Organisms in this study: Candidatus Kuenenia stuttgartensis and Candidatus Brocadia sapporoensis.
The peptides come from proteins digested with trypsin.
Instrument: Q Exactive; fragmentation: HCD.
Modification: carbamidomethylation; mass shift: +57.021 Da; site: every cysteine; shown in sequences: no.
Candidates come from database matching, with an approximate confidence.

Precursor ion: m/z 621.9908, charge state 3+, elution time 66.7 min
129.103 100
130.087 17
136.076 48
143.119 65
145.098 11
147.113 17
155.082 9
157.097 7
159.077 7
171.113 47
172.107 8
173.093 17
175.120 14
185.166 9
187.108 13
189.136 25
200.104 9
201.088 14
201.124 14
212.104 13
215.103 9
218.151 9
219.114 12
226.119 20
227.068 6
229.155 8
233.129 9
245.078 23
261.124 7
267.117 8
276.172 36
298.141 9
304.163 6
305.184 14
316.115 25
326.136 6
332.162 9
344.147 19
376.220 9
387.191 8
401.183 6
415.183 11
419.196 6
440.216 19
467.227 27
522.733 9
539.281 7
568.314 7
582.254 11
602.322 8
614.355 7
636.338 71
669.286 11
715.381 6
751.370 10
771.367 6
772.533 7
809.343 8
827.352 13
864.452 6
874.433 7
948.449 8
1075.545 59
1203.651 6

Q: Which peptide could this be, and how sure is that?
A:
1) VAEDVFKPNLDPYASAK (very strong, 99%)

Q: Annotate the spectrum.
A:
147.113  y1
218.151  y2
305.184  y3
376.220  y4
539.281  y5
636.338  y6
751.370  y7
864.452  y8
1075.545  y10
1203.651  y11
602.322  y11^2
171.113  b2
415.183  b4
129.103  y1-H2O
130.087  y1-NH3
201.124  y2-NH3
874.433  y16-NH3^2
143.119  a2
387.191  a4
159.077  internal AS
173.093  internal AE-CO
187.108  internal DV-CO
201.088  internal AE
212.104  internal PN
215.103  internal DV
227.068  internal ED-H2O
233.129  internal PY-CO
245.078  internal ED
261.124  internal PY
276.172  internal FK
316.115  internal AED
326.136  internal EDV-H2O
332.162  internal PYA
344.147  internal EDV
419.196  internal PYAS
440.216  internal PNLD
136.076  imm Y

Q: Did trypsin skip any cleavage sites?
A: Missed sites: 0.